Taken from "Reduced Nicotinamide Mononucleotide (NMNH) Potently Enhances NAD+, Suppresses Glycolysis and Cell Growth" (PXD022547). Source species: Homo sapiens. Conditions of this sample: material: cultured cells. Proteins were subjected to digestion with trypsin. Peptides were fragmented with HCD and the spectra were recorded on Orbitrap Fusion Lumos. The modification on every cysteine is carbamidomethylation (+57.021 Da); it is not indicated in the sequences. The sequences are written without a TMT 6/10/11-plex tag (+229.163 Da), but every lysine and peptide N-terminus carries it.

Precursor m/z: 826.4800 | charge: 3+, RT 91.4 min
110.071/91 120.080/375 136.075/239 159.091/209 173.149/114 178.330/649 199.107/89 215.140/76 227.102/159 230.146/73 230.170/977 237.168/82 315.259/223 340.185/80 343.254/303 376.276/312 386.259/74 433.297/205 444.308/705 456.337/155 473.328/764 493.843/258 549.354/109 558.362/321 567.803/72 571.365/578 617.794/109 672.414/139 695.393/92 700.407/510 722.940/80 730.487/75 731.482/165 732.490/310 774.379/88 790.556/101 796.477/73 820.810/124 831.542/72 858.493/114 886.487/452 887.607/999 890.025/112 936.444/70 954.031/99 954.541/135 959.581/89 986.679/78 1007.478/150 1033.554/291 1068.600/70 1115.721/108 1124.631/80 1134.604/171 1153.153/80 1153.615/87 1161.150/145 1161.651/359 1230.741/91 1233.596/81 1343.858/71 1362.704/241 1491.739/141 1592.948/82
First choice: LLDEWFTLDEVPKGK - confident
Mods: only the fixed ones; Molecular formula: C108[13C]12H188N21[15N]3O31; Error: -0.2 ppm; Intensity explained: 63%; Cleavages seen: 14 of 14; Protein: Extended synaptotagmin-2 (ESYT2, A0FGR8); Organism: Homo sapiens; Measured neutral mass: 2476.418 Da; Order not shown by the fragments: none
Explained peaks: F immonium = 120.08; W immonium = 159.09; int TL = 215.14; whole tag = 230.17; a1 = 315.26; b1 = 343.25; y1 = 376.28; y2 = 433.30; y4²⁺ = 444.31; b2 = 456.34; y5²⁺ = 493.84; y6-H2O²⁺ = 549.35; y6²⁺ = 558.36; b3 = 571.37; y8²⁺ = 672.41; b4 = 700.41; y9²⁺ = 722.94; y3 = 790.56; y10²⁺ = 796.48; precursor-NH3³⁺ = 820.81; a5 = 858.49; b5 = 886.49; y4 = 887.61; y12²⁺ = 954.03; y5 = 986.68; b6 = 1033.55; y6 = 1115.72; b7 = 1134.60; y7 = 1230.74; b9 = 1362.70; b10 = 1491.74